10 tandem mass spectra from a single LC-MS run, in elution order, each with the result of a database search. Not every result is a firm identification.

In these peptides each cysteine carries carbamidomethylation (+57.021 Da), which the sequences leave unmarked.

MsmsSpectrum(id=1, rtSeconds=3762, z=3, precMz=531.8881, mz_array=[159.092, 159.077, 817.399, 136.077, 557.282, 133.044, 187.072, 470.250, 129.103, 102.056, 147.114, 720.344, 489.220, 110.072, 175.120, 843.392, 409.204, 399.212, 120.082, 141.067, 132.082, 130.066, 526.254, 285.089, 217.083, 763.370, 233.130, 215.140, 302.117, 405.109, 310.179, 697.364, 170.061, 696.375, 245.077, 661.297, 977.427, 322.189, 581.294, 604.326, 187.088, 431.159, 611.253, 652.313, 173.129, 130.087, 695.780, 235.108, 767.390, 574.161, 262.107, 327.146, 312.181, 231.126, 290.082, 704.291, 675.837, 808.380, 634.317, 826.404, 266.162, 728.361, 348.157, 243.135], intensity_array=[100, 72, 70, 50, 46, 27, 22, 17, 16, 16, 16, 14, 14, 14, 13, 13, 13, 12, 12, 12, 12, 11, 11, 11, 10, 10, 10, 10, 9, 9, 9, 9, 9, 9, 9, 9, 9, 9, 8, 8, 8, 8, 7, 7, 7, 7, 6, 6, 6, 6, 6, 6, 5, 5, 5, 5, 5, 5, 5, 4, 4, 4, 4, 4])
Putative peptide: DAWDECPYSASHR
Conf.: firm
Peak labels: imm(E) (102.056) | imm(H) (110.072) | imm(C(cam)) (133.044) | imm(Y) (136.077) | a2 (159.077) | imm(W) (159.092) | y1 (175.120) | b2 (187.072) | int(DE-CO) (217.083) | int(DE) (245.077) | int(EC) (290.082) | int(WD) (302.117) | y2 (312.181) | int(PYS) (348.157) | y3 (399.212) | int(DEC) (405.109) | y7++ (409.204) | int(WDE) (431.159) | y4 (470.250) | y8++ (489.220) | y5 (557.282) | y10++ (611.253) | y11-NH3++ (695.780) | y11++ (704.291) | y6 (720.344) | y7 (817.399) | y8 (977.427)

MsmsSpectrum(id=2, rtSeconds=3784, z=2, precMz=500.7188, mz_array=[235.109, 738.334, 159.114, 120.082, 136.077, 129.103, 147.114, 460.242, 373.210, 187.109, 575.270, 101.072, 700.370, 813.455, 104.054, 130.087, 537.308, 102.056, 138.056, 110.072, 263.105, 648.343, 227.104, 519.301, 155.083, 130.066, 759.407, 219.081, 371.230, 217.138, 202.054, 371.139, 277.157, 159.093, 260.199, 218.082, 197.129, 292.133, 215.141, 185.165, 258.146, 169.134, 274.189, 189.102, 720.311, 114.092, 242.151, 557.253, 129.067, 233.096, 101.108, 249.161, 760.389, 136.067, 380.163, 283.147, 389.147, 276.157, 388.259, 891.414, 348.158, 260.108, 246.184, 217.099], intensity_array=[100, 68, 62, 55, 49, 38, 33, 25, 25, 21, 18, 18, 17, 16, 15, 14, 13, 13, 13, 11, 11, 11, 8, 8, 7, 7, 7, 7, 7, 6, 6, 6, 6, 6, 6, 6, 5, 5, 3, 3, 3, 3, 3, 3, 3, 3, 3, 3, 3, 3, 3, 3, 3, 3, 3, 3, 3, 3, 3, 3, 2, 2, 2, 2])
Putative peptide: N[Deamidated]FYDSPEK
Conf.: firm
Peak labels: imm(K) (101.108) | imm(E) (102.056) | imm(F) (120.082) | y1-H2O (129.103) | y1-NH3 (130.087) | imm(Y) (136.077) | y1 (147.114) | int(PE) (227.104) | a2 (235.109) | y2-H2O (258.146) | b2 (263.105) | y2 (276.157) | y3 (373.210) | y4 (460.242) | y5 (575.270) | y6 (738.334)

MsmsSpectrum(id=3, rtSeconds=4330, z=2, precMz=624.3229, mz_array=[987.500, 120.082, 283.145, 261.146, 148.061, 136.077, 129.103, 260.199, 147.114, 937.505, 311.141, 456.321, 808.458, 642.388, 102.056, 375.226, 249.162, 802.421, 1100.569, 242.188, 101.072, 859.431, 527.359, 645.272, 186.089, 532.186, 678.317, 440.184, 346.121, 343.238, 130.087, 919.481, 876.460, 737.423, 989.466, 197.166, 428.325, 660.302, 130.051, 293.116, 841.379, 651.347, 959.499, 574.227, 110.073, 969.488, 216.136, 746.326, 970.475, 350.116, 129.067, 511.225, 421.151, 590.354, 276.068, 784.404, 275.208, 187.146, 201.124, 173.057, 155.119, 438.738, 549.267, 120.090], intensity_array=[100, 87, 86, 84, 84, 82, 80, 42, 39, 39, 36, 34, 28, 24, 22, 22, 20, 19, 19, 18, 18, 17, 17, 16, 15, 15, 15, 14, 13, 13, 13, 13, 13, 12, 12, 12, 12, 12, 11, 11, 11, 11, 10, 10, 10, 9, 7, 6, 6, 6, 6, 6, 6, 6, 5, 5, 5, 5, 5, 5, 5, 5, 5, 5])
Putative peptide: FYEAFSKN[Deamidated]LK
Conf.: firm
Peak labels: imm(E) (102.056) | imm(F) (120.082) | y1-H2O (129.103) | y1-NH3 (130.087) | imm(Y) (136.077) | y1 (147.114) | y2-H2O (242.188) | y2 (260.199) | a2 (283.145) | b2 (311.141) | y3 (375.226) | b3 (440.184) | b4 (511.225) | y5 (590.354) | y6 (737.423) | y7 (808.458) | y8 (937.505) | y9 (1100.569)

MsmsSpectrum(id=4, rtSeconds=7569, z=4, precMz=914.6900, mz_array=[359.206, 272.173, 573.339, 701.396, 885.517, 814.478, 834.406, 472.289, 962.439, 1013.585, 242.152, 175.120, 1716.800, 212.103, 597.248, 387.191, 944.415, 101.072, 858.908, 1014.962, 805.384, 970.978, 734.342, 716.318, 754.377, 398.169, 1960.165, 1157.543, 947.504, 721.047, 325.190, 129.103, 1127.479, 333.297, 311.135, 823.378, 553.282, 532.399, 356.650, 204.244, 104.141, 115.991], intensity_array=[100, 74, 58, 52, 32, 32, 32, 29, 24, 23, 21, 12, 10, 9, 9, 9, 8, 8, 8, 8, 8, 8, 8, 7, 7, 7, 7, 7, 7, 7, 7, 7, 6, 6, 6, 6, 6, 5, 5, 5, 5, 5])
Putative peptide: EKEPSYPMPVQ[Deamidated]ETQAPESPGENSEQALQTLSPR
Conf.: speculative
Next best: EKEPSYPMPVQETQ[Deamidated]APESPGENSEQALQTLSPR (speculative); EKEPSYPMPVQETQAPESPGENSEQALQTLSPR with an M+1 precursor (speculative); EKEPSYPMPVQETQAPESPGEN[Deamidated]SEQALQTLSPR (speculative)
Peak labels for the first candidate: imm(Q) (101.072) | y1 (175.120) | int(LQ) (242.152) | y2 (272.173) | y3 (359.206) | b3 (387.191) | int(PGEN) (398.169) | y4 (472.289) | y5 (573.339) | y6 (701.396) | b6-H2O (716.318) | b6 (734.342) | y15-NH3++ (805.384) | y7 (814.478) | b14++ (823.378) | b15++ (858.908) | y8 (885.517) | b8-H2O (944.415) | b8 (962.439) | y9 (1013.585) | b15 (1716.800)

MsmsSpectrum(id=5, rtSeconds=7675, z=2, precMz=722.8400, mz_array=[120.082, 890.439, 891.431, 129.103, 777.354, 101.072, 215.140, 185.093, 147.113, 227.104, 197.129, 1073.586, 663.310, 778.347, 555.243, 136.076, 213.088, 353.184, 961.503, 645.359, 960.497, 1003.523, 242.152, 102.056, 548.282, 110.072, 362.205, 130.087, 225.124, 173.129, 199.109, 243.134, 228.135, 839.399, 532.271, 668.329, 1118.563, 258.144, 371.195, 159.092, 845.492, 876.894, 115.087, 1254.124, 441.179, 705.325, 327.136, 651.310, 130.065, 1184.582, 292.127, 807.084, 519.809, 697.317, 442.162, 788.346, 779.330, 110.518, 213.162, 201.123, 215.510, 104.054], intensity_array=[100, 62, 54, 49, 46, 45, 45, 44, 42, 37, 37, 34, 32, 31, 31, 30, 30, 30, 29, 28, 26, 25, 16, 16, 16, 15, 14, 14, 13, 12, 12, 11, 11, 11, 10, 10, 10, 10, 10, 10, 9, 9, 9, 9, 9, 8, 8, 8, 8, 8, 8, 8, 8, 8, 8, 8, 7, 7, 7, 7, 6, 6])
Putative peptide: DPNN[Deamidated]LLNDWSQK
Conf.: good
Next best: DPN[Deamidated]NLLNDWSQK (speculative)
The fragments leave the site open.
Peak labels for the first candidate: imm(Q) (101.072) | y1-H2O (129.103) | y1-NH3 (130.087) | y1 (147.113) | imm(W) (159.092) | a2 (185.093) | b2 (213.088) | y2-NH3 (258.144) | b3 (327.136) | y3 (362.205) | b4 (442.162) | y4 (548.282) | b5 (555.243) | b6-NH3 (651.310) | y5 (663.310) | b6 (668.329) | y6 (777.354) | y7 (890.439) | y8 (1003.523) | y9 (1118.563)
Another precursor seems to contribute: ELQIDSLLQQEK, 2+, precursor 722.39. Ions: b2 (243.134) | b3 (371.195) | y4 (532.271) | y5 (645.359) | y8 (960.497) | y9 (1073.586)

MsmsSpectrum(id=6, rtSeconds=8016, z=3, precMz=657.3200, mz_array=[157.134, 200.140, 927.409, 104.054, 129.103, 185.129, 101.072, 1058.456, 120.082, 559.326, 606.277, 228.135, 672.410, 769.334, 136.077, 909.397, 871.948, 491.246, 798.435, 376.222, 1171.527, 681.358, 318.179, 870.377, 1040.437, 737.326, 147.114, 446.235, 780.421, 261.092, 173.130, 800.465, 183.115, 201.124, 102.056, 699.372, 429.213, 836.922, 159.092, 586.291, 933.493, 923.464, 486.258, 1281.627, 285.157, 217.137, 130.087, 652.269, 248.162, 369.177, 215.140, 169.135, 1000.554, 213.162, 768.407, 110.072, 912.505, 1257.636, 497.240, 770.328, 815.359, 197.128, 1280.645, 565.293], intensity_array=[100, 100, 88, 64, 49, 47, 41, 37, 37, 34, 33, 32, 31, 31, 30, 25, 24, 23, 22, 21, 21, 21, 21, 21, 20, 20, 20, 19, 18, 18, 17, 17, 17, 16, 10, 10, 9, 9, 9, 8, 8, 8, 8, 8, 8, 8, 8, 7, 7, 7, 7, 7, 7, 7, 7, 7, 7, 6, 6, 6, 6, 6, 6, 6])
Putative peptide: AIQDGTIVLMGTYDDGATK with an M+1 precursor
Conf.: good
Peak labels: imm(Q) (101.072) | imm(M) (104.054) | y1-H2O (129.103) | y1-NH3 (130.087) | imm(Y) (136.077) | y1 (147.114) | a2 (157.134) | b2 (185.129) | int(TI-H2O) (197.128) | int(IV) (213.162) | int(TI) (215.140) | y2 (248.162) | y4 (376.222) | y5 (491.246) | b6 (586.291) | y6 (606.277) | b7-H2O (681.358) | b7 (699.372) | y7 (769.334) | b8-H2O (780.421) | b8 (798.435) | y8 (870.377) | y9-H2O (909.397) | y9 (927.409) | y10-H2O (1040.437) | y10 (1058.456) | y11 (1171.527)
Another precursor seems to contribute: NLGNWKEEAQQLLQNGK, 3+, precursor 657.35. Ions: b2 (228.135) | b3 (285.157) | y3 (318.179) | y4 (446.235) | y5 (559.326) | y6 (672.410) | y7 (800.465)

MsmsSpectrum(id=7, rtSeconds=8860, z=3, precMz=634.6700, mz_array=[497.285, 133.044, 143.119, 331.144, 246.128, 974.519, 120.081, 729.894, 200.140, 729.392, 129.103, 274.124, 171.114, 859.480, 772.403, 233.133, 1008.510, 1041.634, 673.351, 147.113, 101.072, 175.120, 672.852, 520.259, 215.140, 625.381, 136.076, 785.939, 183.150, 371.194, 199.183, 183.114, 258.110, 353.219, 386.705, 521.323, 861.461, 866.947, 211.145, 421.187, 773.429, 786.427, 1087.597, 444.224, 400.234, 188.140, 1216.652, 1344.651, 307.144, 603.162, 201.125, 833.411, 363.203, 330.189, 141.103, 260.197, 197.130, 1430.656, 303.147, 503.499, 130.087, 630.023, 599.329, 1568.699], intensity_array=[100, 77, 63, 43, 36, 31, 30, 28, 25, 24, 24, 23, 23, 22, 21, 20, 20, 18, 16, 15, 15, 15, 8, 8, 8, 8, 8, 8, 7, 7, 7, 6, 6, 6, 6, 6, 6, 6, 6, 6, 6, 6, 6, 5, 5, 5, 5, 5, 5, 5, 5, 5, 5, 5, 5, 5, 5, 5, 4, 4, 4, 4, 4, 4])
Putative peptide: GLCLLEQ[Deamidated]IDSFKPPQR
Conf.: fair
Next best: GLCLLEQIDSFKPPQR with an M+1 precursor (speculative)
A deamidated peptide is hard to tell from a heavier isotope of the unmodified one.
Peak labels for the first candidate: imm(Q) (101.072) | imm(F) (120.081) | imm(C(cam)) (133.044) | a2 (143.119) | b2 (171.114) | y1 (175.120) | int(LC-CO) (246.128) | int(LC) (274.124) | a3 (303.147) | b3 (331.144) | int(SFK) (363.203) | y3 (400.234) | b4 (444.224) | y4 (497.285) | y5 (625.381) | y11++ (673.351) | y12++ (729.894) | y13++ (786.427) | y7 (859.480) | y8 (974.519) | y9 (1087.597) | y10 (1216.652)

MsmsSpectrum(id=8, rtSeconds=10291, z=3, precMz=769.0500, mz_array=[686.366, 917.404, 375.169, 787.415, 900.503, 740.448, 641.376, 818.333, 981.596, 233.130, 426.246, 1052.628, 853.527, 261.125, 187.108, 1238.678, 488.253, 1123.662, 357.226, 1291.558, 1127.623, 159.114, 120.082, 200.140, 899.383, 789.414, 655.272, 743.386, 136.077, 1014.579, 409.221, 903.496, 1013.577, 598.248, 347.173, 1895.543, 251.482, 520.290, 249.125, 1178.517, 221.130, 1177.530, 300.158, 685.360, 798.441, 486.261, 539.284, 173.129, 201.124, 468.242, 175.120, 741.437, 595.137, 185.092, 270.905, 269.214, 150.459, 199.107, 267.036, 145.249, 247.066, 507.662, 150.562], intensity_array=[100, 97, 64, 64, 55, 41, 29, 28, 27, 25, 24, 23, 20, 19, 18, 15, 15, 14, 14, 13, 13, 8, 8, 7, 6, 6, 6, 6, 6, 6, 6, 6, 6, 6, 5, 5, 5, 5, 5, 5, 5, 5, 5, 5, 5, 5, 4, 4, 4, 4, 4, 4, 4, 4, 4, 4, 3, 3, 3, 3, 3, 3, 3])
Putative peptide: DPAGQEGYVPYNILTPYPGPR with an M+1 precursor
Conf.: good
Peak labels: imm(Y) (136.077) | y1 (175.120) | a2 (185.092) | int(TP) (199.107) | int(PY-CO) (233.130) | int(PY) (261.125) | int(PYN) (375.169) | y4-NH3 (409.221) | y4 (426.246) | int(PYNI) (488.253) | b6 (598.248) | b7 (655.272) | y12-H2O++ (685.360) | y6 (686.366) | y7 (787.415) | b8 (818.333) | b9-H2O (899.383) | y8 (900.503) | b9 (917.404) | y9 (1013.577) | y9 M+1 (1014.579) | y10 (1127.623) | b11 (1177.530) | b12 (1291.558)

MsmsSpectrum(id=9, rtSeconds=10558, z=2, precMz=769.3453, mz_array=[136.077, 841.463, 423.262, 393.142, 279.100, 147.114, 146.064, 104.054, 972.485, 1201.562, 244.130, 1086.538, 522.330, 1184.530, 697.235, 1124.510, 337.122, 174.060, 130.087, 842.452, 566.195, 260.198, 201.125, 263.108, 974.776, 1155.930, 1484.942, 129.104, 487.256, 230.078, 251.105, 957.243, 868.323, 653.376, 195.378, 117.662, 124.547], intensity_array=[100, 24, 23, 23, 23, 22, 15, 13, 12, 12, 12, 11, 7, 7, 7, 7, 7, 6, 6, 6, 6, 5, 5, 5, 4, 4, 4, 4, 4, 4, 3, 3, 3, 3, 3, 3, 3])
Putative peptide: [Acetyl]-MYDNMSTMVYIK
Conf.: firm
Peak labels: imm(M) (104.054) | y1-H2O (129.104) | y1-NH3 (130.087) | imm(Y) (136.077) | a1 (146.064) | y1 (147.114) | b1 (174.060) | int(DN) (230.078) | int(YD-CO) (251.105) | y2 (260.198) | int(YD) (279.100) | b2 (337.122) | int(YDN) (393.142) | y3 (423.262) | y4 (522.330) | b4 (566.195) | y5 (653.376) | b5 (697.235) | y7 (841.463) | y8 (972.485) | y9 (1086.538) | y10-NH3 (1184.530) | y10 (1201.562)

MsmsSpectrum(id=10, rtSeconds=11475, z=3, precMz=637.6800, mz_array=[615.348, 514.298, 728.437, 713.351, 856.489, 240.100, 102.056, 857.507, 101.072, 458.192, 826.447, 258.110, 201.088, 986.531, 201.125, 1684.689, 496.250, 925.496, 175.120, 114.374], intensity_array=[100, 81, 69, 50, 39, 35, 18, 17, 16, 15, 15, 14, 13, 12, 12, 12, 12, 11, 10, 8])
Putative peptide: AEQEIAALVEQLTPIER with an M+1 precursor
Conf.: fair
Next best: AEQEIAALVEQ[Deamidated]LTPIER (speculative)
A deamidated peptide is hard to tell from a heavier isotope of the unmodified one.
Peak labels for the first candidate: imm(Q) (101.072) | imm(E) (102.056) | y1 (175.120) | b2 (201.088) | int(EQ-H2O) (240.100) | int(EQ) (258.110) | b4 (458.192) | y4 (514.298) | y5 (615.348) | b7 (713.351) | y6 (728.437) | b8 (826.447) | y7 (856.489) | b9 (925.496)

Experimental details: Sampled organism(s): Homo sapiens. Protein digestion was performed with trypsin. Note that fragmentation was by HCD.